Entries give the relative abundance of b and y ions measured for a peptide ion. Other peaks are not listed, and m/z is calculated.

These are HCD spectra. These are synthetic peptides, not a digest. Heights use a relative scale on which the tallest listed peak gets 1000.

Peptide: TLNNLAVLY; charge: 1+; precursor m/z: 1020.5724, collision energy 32
pic 182.081 intensité 21 [y1]
pic 215.139 intensité 368 [b2]
pic 295.165 intensité 111 [y2]
pic 329.182 intensité 355 [b3]
pic 443.225 intensité 688 [b4]
pic 556.309 intensité 1000 [b5]
pic 627.346 intensité 473 [b6]
pic 726.414 intensité 234 [b7]
pic 839.499 intensité 32 [b8]

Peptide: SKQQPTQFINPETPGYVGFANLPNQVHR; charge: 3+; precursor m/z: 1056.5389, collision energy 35
pic 175.119 intensité 290 [y1]
pic 216.134 intensité 139 [b2]
pic 285.156 intensité 49 [b5++]
pic 312.178 intensité 191 [y2]
pic 344.193 intensité 145 [b3]
pic 375.704 intensité 42 [y6++]
pic 411.246 intensité 97 [y3]
pic 472.251 intensité 157 [b4]
pic 473.243 intensité 56 [b8++]
pic 539.305 intensité 62 [y4]
pic 569.304 intensité 28 [b5]
pic 653.348 intensité 72 [y5]
pic 670.352 intensité 44 [b6]
pic 750.401 intensité 1000 [y6]
pic 786.408 intensité 23 [y14++]
pic 798.410 intensité 82 [b7]
pic 834.934 intensité 31 [y15++]
pic 863.485 intensité 192 [y7]
pic 885.458 intensité 18 [y16++]
pic 945.479 intensité 68 [b8]
pic 977.528 intensité 317 [y8]
pic 1048.565 intensité 292 [y9]
pic 1055.527 intensité 19 [y19++]
pic 1058.563 intensité 83 [b9]
pic 1172.606 intensité 160 [b10]
pic 1195.633 intensité 140 [y10]
pic 1252.655 intensité 569 [y11]
pic 1351.723 intensité 189 [y12]
pic 1398.701 intensité 28 [b12]
pic 1499.749 intensité 28 [b13]
pic 1514.786 intensité 22 [y13]
pic 1571.808 intensité 52 [y14]
pic 1668.860 intensité 192 [y15]
pic 1769.908 intensité 18 [y16]

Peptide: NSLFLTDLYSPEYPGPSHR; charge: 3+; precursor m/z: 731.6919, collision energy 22
pic 175.119 intensité 92 [y1]
pic 202.082 intensité 265 [b2]
pic 315.166 intensité 582 [b3]
pic 325.672 intensité 134 [y6++]
pic 462.235 intensité 245 [b4]
pic 520.251 intensité 152 [y9++]
pic 563.767 intensité 181 [y10++]
pic 575.319 intensité 72 [b5]
pic 650.337 intensité 276 [y6]
pic 701.841 intensité 153 [y12++]
pic 759.355 intensité 242 [y13++]
pic 809.878 intensité 682 [y14++]
pic 813.400 intensité 72 [y7]
pic 866.420 intensité 725 [y15++]
pic 939.955 intensité 1000 [y16++]
pic 996.497 intensité 442 [y17++]
pic 1039.496 intensité 122 [y9]
pic 1040.013 intensité 82 [y18++]